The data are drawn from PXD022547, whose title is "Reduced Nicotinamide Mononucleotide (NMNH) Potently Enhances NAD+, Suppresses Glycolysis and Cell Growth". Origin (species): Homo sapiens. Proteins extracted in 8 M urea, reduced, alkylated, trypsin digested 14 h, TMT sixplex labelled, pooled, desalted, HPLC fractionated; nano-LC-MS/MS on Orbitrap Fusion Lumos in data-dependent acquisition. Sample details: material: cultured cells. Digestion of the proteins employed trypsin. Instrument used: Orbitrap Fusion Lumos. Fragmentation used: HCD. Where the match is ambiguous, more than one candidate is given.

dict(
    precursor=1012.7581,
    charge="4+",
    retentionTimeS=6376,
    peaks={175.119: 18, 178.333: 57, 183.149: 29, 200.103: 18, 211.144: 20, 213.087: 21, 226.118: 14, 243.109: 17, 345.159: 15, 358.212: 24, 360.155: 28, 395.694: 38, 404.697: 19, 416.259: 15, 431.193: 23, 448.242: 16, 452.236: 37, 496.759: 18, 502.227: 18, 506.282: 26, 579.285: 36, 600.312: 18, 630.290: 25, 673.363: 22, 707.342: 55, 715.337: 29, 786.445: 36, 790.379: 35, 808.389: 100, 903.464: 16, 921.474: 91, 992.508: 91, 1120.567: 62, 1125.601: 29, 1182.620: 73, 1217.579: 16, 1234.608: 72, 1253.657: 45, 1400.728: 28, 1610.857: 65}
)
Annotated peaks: y(1) at 175.12, y(3) at 416.26, y(5) at 673.36, y(6) at 786.45, y(8) 2+ at 506.28, y(9) at 1125.60, y(10) at 1182.62, y(11) at 1253.66, y(12) at 1400.73, y(14) at 1610.86, b(2) at 448.24, b(3) at 579.29, b(4) at 707.34, b(5) at 808.39, b(6) at 921.47, b(7) at 992.51, b(8) at 1120.57, b(9) at 1234.61, b(5)-H2O at 790.38, b(6)-H2O at 903.46, b(9)-NH3 at 1217.58, PL-CO internal at 183.15, AQ internal at 200.10, PL internal at 211.14, PD internal at 213.09, PQ internal at 226.12, QN internal at 243.11, MVN internal at 345.16, PLF internal at 358.21, PDF internal at 360.16, PDFA internal at 431.19, PDFAA internal at 502.23, PLFAGN internal at 600.31, PDFAAQ internal at 630.29
ID: (+229.16)-SMMQTLAQNPDFAAQMMVNVPLFAGNPQLQEQLR
Probability correct: 0.99
Other contenders: -
Molecular formula: C173[13C]4H284N47[15N]O52S4 | Precursor error: -0.2 ppm | Matched intensity: 86% | Cleavages seen: 18 of 33 | Species: Homo sapiens | Stretches of unproven order: S1-M2, P10-V20, P21-L22, P27-Q28, Q30-E31, Q32-L33